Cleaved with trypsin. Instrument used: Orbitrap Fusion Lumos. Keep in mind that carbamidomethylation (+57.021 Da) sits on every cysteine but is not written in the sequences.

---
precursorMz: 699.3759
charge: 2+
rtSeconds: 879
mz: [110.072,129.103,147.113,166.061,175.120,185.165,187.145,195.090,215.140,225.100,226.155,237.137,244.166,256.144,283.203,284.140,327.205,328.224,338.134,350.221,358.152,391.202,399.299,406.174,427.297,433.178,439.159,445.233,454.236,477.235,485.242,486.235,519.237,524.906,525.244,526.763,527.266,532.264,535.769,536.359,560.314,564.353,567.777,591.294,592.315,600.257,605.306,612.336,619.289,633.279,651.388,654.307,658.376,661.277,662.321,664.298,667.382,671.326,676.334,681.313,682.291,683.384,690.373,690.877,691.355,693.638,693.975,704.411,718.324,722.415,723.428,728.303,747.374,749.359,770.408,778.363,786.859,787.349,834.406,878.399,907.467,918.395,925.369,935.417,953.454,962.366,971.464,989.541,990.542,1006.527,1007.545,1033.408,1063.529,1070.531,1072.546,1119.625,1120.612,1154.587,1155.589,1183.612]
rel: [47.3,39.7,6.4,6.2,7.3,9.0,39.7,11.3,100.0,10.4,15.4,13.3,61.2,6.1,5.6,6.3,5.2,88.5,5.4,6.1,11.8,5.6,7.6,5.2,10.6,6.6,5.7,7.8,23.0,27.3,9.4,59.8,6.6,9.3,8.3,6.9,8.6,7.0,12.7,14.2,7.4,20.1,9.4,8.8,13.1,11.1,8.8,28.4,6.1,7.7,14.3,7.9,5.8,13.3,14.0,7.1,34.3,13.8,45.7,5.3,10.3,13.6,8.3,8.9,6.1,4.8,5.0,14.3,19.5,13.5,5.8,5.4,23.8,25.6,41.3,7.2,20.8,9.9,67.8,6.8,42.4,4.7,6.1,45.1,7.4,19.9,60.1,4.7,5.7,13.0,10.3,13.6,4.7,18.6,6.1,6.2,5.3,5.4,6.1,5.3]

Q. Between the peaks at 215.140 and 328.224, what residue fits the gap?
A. For a gap of 113.084, the match is leucine or isoleucine (L/I), with residue mass 113.084.

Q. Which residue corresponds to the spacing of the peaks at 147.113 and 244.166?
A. The residue mass of proline (P) is 97.053, which matches the gap of 97.053.

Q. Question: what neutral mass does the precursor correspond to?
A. 1396.737 Da. Working: subtract the proton mass 1.00728 from the m/z, then multiply by 2.

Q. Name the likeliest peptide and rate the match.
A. TLLVHSAPSTM[Oxidation]PK
Assignment confidence: 0.99
Other possibilities: none in contention

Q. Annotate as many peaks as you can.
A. 147.113 -> y1; 244.166 -> y2; 391.202 -> y3; 676.334 -> y6; 747.374 -> y7; 834.406 -> y8; 971.464 -> y9; 486.235 -> y9²⁺; 1070.531 -> y10; 535.769 -> y10²⁺; 1183.612 -> y11; 592.315 -> y11²⁺; 215.140 -> b2; 328.224 -> b3; 427.297 -> b4; 564.353 -> b5; 651.388 -> b6; 722.415 -> b7; 1007.545 -> b10; 1154.587 -> b11; 129.103 -> y1-H2O; 226.155 -> y2-H2O; 327.205 -> y3-CH4SO; 612.336 -> y6-CH4SO; 770.408 -> y8-CH4SO; 907.467 -> y9-CH4SO; 953.454 -> y9-H2O; 454.236 -> y9-CH4SO²⁺; 477.235 -> y9-H2O²⁺; 526.763 -> y10-H2O²⁺; 1119.625 -> y11-CH4SO; 560.314 -> y11-CH4SO²⁺; 704.411 -> b7-H2O; 989.541 -> b10-H2O; 187.145 -> a2; 399.299 -> a4; 536.359 -> a5; 667.382 -> p-CH4SO²⁺; 690.373 -> p-H2O²⁺; 225.100 -> internal-HS; 237.137 -> internal-VH; 350.221 -> internal-LVH; 433.178 -> internal-PSTM[Oxidation]; 110.072 -> immonium H; 527.266 -> y10-H2O²⁺ M+1; 690.877 -> p-H2O²⁺ M+1; 990.542 -> b10-H2O M+1; 1155.589 -> b11 M+1